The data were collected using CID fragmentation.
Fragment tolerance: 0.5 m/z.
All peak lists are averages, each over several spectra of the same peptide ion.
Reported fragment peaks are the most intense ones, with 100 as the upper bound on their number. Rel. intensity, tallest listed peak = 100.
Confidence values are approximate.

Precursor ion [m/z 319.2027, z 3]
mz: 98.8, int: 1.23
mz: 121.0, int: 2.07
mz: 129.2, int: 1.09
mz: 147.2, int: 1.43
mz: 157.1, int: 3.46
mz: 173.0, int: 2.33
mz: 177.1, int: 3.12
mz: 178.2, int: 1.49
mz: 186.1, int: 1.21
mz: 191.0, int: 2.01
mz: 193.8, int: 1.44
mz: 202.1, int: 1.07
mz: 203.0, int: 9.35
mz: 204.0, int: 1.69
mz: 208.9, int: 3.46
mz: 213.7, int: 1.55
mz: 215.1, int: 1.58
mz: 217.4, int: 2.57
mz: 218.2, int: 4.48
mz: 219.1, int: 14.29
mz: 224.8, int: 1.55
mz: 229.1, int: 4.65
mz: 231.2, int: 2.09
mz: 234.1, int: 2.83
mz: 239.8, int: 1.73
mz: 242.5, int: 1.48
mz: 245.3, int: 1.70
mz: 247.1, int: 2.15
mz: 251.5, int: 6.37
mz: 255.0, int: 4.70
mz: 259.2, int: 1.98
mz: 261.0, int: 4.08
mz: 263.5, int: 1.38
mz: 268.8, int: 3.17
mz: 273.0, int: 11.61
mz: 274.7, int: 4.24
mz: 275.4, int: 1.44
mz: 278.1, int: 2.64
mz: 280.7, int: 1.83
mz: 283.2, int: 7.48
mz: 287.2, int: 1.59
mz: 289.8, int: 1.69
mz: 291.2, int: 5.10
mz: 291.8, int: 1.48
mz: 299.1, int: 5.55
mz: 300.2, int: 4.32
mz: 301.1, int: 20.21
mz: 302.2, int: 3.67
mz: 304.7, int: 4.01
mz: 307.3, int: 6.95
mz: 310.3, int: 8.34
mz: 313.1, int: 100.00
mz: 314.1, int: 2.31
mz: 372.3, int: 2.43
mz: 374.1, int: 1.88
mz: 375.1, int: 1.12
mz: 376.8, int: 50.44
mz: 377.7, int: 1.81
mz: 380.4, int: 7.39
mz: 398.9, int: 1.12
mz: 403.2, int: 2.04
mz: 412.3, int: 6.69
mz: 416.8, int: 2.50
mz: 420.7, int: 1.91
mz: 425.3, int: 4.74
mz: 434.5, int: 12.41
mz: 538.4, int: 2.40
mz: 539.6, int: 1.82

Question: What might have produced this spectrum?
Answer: LVVVGAGGVGK (85%)

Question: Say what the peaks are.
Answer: 273.0 = y7++; 313.1 = precursor-H2O+++; 376.8 = b9++

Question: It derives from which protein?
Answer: GTPase HRas (HRAS, P01112), residues 6 to 16 (shared; other genes: 2).

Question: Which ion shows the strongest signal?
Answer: m/z 313.1, ion precursor-H2O+++, the whole peptide after loss of water.

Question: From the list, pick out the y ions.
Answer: y7.

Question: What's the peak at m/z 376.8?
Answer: The peak at m/z 376.8 belongs to b9++, i.e. the first 9 residues (LVVVGAGGV), charge 2+.